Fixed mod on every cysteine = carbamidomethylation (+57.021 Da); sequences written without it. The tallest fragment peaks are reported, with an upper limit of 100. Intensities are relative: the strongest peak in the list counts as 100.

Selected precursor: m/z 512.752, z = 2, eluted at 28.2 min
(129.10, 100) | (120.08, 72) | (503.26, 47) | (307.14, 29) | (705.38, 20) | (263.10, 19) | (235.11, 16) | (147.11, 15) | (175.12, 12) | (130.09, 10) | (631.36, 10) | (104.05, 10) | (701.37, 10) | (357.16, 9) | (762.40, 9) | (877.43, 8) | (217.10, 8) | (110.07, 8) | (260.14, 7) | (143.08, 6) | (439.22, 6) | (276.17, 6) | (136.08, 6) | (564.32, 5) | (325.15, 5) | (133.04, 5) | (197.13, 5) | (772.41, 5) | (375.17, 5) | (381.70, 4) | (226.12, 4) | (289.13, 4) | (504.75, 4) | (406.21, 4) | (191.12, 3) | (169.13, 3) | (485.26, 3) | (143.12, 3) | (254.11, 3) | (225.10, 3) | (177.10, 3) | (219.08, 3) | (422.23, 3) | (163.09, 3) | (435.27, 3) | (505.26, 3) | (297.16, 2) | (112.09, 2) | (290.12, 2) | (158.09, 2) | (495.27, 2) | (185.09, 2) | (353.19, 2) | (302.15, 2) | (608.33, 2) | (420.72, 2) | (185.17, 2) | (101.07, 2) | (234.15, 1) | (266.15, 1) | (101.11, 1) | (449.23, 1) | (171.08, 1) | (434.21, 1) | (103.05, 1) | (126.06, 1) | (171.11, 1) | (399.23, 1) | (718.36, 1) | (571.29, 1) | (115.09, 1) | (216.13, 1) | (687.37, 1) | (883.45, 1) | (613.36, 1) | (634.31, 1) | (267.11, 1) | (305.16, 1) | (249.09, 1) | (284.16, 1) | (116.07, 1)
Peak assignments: 147.11 (y1) | 307.14 (y2) | 406.21 (y3) | 503.26 (y4) | 631.36 (y5) | 762.40 (y6) | 381.70 (y6++) | 877.43 (y7) | 439.22 (y7++) | 263.10 (b2) | 718.36 (b6) | 129.10 (y1-H2O) | 130.09 (y1-NH3) | 289.13 (y2-H2O) | 290.12 (y2-NH3) | 485.26 (y4-H2O) | 235.11 (a2) | 169.13 (internal-PV-CO) | 197.13 (internal-PV) | 260.14 (internal-MK) | 357.16 (internal-PVC) | 375.17 (internal-DMK) | 101.11 (immonium K) | 104.05 (immonium M) | 120.08 (immonium F) | 133.04 (immonium C(cam))
Call: FDMKPVCK (prob. 0.99)
Modified residues: only the fixed ones
Monoisotopic mass: 1023.4882 Da
Residues whose order the peaks leave open: none

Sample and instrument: Biological source: Homo sapiens. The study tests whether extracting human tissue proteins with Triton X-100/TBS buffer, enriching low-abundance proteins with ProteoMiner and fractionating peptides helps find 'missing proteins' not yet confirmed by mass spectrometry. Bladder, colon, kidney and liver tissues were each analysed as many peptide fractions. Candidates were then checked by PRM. Sample conditions: material: liver tissue; method: LC-MS/MS, Q Exactive HF. Fragmented by HCD.